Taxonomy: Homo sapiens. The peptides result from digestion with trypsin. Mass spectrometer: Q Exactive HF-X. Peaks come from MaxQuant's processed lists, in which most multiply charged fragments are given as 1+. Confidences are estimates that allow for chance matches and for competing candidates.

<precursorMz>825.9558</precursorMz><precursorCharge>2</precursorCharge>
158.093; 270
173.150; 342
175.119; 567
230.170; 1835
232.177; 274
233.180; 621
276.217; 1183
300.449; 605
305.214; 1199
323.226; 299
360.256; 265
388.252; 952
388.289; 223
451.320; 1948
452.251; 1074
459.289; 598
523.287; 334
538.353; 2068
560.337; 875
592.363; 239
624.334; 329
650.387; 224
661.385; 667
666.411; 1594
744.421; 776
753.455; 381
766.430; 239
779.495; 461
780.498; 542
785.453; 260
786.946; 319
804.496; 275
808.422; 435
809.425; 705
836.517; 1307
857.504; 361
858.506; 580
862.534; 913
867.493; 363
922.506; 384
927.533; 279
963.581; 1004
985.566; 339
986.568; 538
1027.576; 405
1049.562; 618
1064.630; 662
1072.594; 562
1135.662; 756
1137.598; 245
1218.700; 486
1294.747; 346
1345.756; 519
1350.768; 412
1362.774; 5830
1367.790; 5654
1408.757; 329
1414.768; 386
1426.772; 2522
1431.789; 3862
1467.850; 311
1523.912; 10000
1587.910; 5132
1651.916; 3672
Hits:
1. [+304.2071]-M[+15.9949]ATTM[+15.9949]IQSK[+304.2071]: 0.90
PTMs: a TMTpro tag on the N-terminus, oxidation on M1, oxidation on M5 and a TMTpro tag on K9; Formula: C57[13C]14H125N13[15N]4O22S2; Explained intensity: 22%; Backbone bonds with an ion: 7 of 8; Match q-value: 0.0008; Source protein: Inter-alpha-trypsin inhibitor heavy chain H2 (ITIH2, P19823); Location: 85-93; Species: Homo sapiens; Residues whose order the peaks leave open: T4-M5
Ion assignments:
451.320 → y(1)
538.353 → y(2)
666.411 → y(3)
779.495 → y(4)
1027.576 → y(6)
452.251 → b(1)
523.287 → b(2)
624.334 → b(3)
862.534 → y(5)-CH4SO
963.581 → y(6)-CH4SO
1064.630 → y(7)-CH4SO
1135.662 → y(8)-CH4SO
459.289 → b(2)-CH4SO
560.337 → b(3)-CH4SO
661.385 → b(4)-CH4SO
808.422 → b(5)-CH4SO
1049.562 → b(7)-CH4SO
305.214 → cleaved tag